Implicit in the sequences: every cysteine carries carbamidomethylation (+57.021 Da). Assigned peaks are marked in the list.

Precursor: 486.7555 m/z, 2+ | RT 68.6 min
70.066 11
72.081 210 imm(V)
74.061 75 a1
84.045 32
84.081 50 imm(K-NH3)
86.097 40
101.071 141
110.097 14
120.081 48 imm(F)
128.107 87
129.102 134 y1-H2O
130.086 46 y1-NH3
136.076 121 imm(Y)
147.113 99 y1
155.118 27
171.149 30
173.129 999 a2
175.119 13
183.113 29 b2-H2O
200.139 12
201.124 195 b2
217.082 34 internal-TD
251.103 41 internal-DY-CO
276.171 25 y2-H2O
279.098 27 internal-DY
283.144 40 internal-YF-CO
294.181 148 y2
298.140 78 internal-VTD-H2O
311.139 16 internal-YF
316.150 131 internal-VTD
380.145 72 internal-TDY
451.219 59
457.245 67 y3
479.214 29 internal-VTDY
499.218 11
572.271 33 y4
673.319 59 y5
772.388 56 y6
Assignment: TVVTDYFK (0.99)
Elemental formula: C46H69N9O14
Calculated monoisotopic mass: 971.4964 Da
Precursor error: +0.1 ppm
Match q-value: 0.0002
Measured neutral mass: 971.496 Da

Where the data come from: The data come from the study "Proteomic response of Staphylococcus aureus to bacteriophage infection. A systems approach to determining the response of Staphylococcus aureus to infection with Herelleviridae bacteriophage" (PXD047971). The sample analysed here came from Staphylococcus aureus. For digestion, trypsin was used. MS used: Q Exactive HF.